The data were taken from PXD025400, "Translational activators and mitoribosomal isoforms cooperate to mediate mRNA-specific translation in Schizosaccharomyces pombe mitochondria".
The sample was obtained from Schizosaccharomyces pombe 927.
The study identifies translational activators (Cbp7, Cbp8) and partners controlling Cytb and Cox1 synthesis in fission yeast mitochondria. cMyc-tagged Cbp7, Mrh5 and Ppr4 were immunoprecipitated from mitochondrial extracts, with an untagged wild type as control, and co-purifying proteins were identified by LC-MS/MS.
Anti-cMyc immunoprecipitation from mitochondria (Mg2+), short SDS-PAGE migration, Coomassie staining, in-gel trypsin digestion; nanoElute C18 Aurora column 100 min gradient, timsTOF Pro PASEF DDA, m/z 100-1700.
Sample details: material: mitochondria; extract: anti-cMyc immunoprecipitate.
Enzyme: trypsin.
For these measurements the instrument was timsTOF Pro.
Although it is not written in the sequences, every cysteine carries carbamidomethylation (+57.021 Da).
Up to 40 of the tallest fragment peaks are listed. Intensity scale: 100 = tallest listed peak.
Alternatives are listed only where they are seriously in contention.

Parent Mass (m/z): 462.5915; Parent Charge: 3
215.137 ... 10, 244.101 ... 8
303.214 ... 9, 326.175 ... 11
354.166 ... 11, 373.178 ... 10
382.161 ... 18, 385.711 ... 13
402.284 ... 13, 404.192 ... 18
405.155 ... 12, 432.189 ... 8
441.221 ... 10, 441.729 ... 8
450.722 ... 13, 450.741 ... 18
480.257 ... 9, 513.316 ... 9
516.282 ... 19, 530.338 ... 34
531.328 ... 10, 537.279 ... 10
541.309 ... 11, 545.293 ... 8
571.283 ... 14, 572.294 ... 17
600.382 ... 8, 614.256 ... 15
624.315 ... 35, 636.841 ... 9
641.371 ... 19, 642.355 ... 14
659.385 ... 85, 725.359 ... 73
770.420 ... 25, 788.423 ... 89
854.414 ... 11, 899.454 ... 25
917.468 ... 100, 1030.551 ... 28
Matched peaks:
303.214  y(2) +KR
402.284  y(3) +V
530.338  y(4) +Q
659.385  y(5) +E
788.423  y(6) +E
917.468  y(7) +E
1030.551  y(8) +I
636.841  y(10)^2 +LE
513.316  y(4)-NH3
641.371  y(5)-H2O
642.355  y(5)-NH3
770.420  y(6)-H2O
385.711  y(6)-H2O^2
899.454  y(7)-H2O
450.722  y(7)-NH3^2
Rank 1: ILEIEEEQVKR
Confidence: 0.99
Backbone bonds with an ion: 8 of 10
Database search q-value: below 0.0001
Species: Schizosaccharomyces pombe
Precursor neutral mass: 1384.753 Da
Residues whose order the peaks leave open: L2-E3, K10-R11
Likely co-fragmented peptide: AETSGWFK, charge 2, m/z 463.22; its peaks: y(3) 480.257, y(4) 537.279, y(5) 624.315, y(6) 725.359